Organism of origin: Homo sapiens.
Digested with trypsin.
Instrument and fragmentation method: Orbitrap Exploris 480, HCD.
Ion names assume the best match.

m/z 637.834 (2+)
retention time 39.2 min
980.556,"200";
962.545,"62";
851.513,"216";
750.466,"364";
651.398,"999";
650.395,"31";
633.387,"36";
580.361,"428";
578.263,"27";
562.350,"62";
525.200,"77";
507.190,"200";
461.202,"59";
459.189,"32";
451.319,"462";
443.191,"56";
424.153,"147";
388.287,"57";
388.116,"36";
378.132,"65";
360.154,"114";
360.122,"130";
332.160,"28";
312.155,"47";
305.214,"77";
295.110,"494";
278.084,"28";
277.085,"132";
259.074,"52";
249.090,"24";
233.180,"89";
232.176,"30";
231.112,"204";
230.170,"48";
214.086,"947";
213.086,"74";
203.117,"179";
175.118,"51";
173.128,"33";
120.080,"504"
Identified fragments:
mz,ion
451.319,y1+ +K[+304.2071]
580.361,y2+ +E
651.398,y3+ +A
750.466,y4+ +V
851.513,y5+ +T
980.556,y6+ +E
295.110,b2+ +FM[+15.9949]
424.153,b3+ +E
525.200,b4+ +T
562.350,y2-H2O+
633.387,y3-H2O+
962.545,y6-H2O+
231.112,b2-CH4SO+
360.154,b3-CH4SO+
461.202,b4-CH4SO+
507.190,b4-H2O+
249.090,int. M[+15.9949]E-CO
259.074,int. M[+15.9949]E-H2O
277.085,int. M[+15.9949]E
360.122,int. M[+15.9949]ET-H2O
378.132,int. M[+15.9949]ET
120.080,immonium F
305.214,cleaved tag
Candidate: FM[+15.9949]ETVAEK[+304.2071]
Posterior probability: 99%
Close rivals: none
Modifications: oxidation on M2 and a TMTpro tag on K8 | Matched intensity: 74% | Backbone bonds with an ion: 6 of 7 | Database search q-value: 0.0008 | Protein match: Clusterin (CLU, P10909) | Residues: 430-437 | Species: Homo sapiens | Observed mass: 1273.653 Da